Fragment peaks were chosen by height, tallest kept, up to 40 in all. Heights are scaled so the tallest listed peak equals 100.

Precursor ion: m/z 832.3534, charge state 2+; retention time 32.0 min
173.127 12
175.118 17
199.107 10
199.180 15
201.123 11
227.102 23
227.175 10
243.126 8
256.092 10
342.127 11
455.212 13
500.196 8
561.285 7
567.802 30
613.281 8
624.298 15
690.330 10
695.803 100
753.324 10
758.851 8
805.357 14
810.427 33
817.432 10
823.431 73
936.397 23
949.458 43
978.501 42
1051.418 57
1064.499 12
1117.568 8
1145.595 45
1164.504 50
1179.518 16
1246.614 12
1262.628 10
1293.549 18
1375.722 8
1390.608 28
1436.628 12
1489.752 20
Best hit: ASDPELDMDEGDLEK (99%)
Mods: none; Molecular formula: C67H106N16O31S; Calculated mass: 1662.6931 Da; Share of listed intensity explained: 42%; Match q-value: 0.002; Neutral mass: 1662.692 Da
Fragment ions:
173.127 12 ?
175.118 17 ?
199.107 10 ?
199.180 15 ?
201.123 11 ?
227.102 23 ?
227.175 10 ?
243.126 8 ?
256.092 10 b3-H2O
342.127 11 internal DPE
455.212 13 internal DPEL
500.196 8 b5
561.285 7 y5
567.802 30 ?
613.281 8 b6
624.298 15 ?
690.330 10 y6
695.803 100 y12(2+)
753.324 10 y13(2+)
758.851 8 ?
805.357 14 y7
810.427 33 ?
817.432 10 ?
823.431 73 ?
936.397 23 y8
949.458 43 ?
978.501 42 ?
1051.418 57 y9
1064.499 12 ?
1117.568 8 ?
1145.595 45 ?
1164.504 50 y10
1179.518 16 ?
1246.614 12 ?
1262.628 10 ?
1293.549 18 y11
1375.722 8 ?
1390.608 28 y12
1436.628 12 ?
1489.752 20 ?

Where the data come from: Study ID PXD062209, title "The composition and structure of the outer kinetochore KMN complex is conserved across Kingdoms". The sample under study is from Arabidopsis thaliana. Affinity purification coupled to mass spectrometry in Arabidopsis cell suspension cultures was used to define the composition of the outer kinetochore KMN complex in plants. DSN1, CSM1 (N- and C-terminal GSrhino fusions) and KNL1 (N-terminal fusion) served as baits, each purified in triplicate. Interactors were filtered against a large control AP-MS dataset of non-related baits. Recorded for this sample: material: cell suspension culture; extract: GSrhino affinity purification, on-bead digest. The enzyme used for digestion was trypsin. Measurements were performed with Q Exactive as the instrument.